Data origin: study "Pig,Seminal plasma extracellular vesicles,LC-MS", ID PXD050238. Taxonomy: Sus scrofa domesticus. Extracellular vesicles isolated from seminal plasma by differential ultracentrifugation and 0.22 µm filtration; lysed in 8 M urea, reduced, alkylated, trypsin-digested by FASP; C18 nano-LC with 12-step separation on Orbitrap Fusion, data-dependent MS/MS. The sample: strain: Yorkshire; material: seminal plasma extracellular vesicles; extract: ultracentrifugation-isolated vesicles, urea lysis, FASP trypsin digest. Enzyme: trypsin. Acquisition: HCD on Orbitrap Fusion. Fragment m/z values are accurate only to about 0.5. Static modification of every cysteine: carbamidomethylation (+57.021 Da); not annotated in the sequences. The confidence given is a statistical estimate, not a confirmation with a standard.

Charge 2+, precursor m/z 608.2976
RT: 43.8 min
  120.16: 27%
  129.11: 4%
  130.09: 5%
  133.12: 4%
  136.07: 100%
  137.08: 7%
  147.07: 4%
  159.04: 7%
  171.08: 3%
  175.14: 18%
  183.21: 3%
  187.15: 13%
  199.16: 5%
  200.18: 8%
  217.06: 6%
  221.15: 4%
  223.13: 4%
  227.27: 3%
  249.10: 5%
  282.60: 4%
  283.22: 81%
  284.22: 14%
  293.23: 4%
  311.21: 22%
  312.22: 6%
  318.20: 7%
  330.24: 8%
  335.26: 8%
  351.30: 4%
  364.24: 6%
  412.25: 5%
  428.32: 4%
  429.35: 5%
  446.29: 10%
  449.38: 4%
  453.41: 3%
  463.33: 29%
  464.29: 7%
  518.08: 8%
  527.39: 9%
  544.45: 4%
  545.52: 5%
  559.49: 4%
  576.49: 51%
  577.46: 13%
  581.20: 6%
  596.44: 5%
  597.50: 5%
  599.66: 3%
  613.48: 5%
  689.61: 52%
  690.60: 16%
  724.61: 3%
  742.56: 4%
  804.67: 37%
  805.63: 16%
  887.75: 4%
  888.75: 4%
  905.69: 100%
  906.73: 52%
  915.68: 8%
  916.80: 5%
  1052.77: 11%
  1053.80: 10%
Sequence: YFTDIIQCR 0.99
Monoisotopic mass: 1214.5754 Da
Mass error: +4.3 ppm
Matched intensity: 66%
Backbone bonds with an ion: 8 of 8
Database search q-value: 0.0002
Fragment assignments:
905.69 → y7
283.22 → a2
906.73 → y7 iso1
689.61 → y5
576.49 → y4
804.67 → y6
463.33 → y3
120.16 → immonium F
311.21 → b2
175.14 → y1
805.63 → y6 iso1
690.60 → y5 iso1
577.46 → y4 iso1
1052.77 → y8
446.29 → y3-17
527.39 → b4
518.08 → y8-18^2+
335.26 → y2
318.20 → y2-17
464.29 → y3 iso1
412.25 → b3
887.75 → y7-18
293.23 → b2-18
559.49 → y4-17
453.41 → y7^2+